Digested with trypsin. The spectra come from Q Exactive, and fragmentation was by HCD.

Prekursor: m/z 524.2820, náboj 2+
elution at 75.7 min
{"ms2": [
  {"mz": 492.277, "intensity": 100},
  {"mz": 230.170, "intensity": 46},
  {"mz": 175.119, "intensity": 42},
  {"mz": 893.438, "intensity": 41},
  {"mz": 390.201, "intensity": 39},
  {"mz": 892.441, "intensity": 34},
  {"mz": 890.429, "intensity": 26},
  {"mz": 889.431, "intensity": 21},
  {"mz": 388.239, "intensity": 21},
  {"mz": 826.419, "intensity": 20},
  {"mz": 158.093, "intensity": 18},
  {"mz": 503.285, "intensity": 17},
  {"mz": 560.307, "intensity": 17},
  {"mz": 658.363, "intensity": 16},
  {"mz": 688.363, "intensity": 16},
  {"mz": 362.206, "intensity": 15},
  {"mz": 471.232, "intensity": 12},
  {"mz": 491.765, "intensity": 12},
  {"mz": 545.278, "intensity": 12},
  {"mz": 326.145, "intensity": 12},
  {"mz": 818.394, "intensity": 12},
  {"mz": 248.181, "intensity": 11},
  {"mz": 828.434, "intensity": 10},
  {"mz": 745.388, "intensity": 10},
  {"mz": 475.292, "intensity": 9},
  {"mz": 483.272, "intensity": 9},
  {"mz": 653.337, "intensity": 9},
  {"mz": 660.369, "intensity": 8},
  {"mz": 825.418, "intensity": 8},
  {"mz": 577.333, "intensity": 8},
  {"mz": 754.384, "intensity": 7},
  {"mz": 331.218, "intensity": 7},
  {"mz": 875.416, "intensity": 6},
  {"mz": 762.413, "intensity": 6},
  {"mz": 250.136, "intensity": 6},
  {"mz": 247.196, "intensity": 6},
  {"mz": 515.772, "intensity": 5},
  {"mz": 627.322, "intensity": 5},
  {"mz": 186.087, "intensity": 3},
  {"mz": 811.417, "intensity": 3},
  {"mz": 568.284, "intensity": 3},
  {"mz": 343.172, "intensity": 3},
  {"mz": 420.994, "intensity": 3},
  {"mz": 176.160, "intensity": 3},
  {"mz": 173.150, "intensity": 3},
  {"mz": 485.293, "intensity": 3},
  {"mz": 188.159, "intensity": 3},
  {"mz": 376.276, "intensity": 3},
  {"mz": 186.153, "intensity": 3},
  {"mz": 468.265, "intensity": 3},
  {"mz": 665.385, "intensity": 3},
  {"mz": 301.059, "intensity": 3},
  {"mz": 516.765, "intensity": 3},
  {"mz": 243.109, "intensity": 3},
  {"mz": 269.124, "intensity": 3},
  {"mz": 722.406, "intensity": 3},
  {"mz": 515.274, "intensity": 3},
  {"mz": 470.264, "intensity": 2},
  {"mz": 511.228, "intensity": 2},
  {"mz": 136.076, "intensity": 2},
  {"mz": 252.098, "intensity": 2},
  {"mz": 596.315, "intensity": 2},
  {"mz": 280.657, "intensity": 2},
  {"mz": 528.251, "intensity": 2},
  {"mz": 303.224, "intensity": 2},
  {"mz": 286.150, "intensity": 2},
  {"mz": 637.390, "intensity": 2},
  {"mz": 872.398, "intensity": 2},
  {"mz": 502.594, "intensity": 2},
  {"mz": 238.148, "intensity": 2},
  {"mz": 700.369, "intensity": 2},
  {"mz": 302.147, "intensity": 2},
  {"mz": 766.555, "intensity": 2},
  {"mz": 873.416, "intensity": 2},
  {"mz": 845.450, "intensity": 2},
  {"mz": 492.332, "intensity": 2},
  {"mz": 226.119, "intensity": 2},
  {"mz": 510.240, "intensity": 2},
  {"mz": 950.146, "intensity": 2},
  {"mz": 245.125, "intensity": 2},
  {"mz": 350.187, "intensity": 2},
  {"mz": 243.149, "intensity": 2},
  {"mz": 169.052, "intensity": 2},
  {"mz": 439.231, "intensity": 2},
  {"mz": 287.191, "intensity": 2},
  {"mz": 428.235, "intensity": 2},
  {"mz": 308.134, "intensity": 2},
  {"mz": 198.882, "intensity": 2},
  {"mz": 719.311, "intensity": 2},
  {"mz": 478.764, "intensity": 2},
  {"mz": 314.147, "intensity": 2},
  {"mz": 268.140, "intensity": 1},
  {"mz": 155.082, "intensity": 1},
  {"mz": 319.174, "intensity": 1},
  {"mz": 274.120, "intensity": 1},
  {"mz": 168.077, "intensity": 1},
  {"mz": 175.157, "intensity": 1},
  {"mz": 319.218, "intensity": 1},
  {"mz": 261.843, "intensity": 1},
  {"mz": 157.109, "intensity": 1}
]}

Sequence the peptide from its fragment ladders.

Precursor m/z = 524.2820, charge = 2+, neutral mass = 1046.549 Da.

From a start of water plus a proton (19.018), the y ions read from the C-terminal end:
y1 175.119: +156.101 = R
y? 545.278: +370.159 = an unassigned stretch
y? 658.363: +113.085 = L/I
MH+ minus the last y ion: 389.19 = C(+57.02) with the terminal +229.16

b ions in order from the N-terminus, measured from a proton (1.007):
b1 390.201: +389.194 = C(+57.02) with the terminal +229.16
b2 503.285: +113.084 = L/I
b3 560.307: +57.022 = G
b4 688.363: +128.056 = Q
b5 745.388: +57.025 = G
Difference between MH+ less water and the last b ion: 284.16 = a gap that fits Q + R (order open)

The complement of y 175.119 lies 128.06 from b 745.388: Q

The spectrum is assigned to (+229.16)-C(+57.02)IGQGQR, calculated mass 1046.549 Da. The mass differences alone cannot distinguish L from I.

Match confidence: almost certain, 98%
Annotation: y1-H2O (157.109), y1-NH3 (158.093), y1 (175.119), whole tag (230.170), internal GQG (243.109), y2-NH3 (286.150), internal QGQ (314.147), y3-NH3 (343.172), a1 (362.206), b1 (390.201), y4-NH3 (471.232), a2 (475.292), b2 (503.285), p-H2O 2+ (515.274), p-NH3 2+ (515.772), y5-NH3 (528.251), y5 (545.278), b3 (560.307), y6 (658.363), a4 (660.369), b4 (688.363), b5 (745.388)